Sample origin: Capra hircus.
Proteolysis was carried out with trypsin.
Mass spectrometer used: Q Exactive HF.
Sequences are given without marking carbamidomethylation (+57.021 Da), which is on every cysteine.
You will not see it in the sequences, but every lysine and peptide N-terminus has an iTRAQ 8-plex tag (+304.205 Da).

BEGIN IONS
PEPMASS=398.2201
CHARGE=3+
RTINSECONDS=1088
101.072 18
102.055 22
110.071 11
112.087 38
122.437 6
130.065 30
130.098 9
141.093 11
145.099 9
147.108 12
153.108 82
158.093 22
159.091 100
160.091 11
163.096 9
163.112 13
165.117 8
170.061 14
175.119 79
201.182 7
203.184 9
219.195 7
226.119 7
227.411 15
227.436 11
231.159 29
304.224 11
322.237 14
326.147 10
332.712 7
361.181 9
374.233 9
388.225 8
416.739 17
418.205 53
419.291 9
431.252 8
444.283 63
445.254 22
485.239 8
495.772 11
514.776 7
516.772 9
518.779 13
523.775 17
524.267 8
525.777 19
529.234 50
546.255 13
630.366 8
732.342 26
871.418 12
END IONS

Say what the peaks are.
y1 +R = 175.119 | y3 +GE = 361.181 | y4 +G = 418.205 | y5 +Q = 546.255 | y6 +W = 732.342 | b1^2+ +R = 231.159 | b3^2+ +WQ = 388.225 | b4^2+ +G = 416.739 | b5^2+ +G = 445.254 | y1-17 = 158.093 | y5-17 = 529.234 | b2-17 = 630.366 | Q immonium = 101.072 | E immonium = 102.055 | R-17 immonium = 112.087 | W immonium = 159.091

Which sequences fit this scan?
1) RWQGGER | 99%

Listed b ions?
b1, b3, b4 and b5.

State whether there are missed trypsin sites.
missed=1; after R1.

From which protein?
Scaffold attachment factor B2 (SAFB2, A0A452FZ05), residues 876 to 882; number of other genes with the same peptide: 5.